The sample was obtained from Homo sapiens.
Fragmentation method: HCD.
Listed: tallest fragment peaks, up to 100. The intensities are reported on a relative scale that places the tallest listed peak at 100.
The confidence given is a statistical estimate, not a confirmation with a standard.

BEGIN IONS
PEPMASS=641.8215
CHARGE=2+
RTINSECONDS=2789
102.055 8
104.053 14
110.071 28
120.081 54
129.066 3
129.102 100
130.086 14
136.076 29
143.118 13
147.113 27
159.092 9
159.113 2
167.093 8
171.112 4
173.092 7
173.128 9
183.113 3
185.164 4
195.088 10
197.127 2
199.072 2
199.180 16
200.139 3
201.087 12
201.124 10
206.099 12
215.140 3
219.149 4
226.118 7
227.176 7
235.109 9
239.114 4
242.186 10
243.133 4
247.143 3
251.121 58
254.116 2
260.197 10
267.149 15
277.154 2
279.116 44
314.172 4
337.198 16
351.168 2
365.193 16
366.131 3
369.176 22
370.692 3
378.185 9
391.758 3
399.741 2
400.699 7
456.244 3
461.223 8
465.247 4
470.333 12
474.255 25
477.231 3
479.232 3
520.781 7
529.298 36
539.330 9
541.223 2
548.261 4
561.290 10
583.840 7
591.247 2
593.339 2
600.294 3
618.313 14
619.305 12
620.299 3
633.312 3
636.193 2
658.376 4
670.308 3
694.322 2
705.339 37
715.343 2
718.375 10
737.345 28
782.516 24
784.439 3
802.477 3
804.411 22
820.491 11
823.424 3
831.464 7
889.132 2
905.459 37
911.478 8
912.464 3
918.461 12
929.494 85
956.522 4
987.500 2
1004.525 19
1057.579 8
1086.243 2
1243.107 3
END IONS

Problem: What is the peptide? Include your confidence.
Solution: MFVTVSGSPTEK
Match confidence: 0.99

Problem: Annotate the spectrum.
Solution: 102.055 = imm E | 104.053 = imm M | 120.081 = imm F | 129.102 = y1-18 | 130.086 = y1-17 | 147.113 = y1 | 251.121 = a2 | 279.116 = b2 | 378.185 = b3 | 456.244 = y4-18 | 461.223 = b4-18 | 474.255 = y4 | 479.232 = b4 | 561.290 = y5 | 600.294 = y6-18 | 618.313 = y6 | 633.312 = p-17^2 | 705.339 = y7 | 804.411 = y8 | 905.459 = y9 | 987.500 = y10-17 | 1004.525 = y10

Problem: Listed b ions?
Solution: b2, b3 and b4.

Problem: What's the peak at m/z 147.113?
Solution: m/z: 147.113 | Ion: y1 | Description: the last residue (K), charge 1+

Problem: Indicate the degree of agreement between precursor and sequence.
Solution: The calculated m/z is 641.8210, so the error is +0.7 ppm.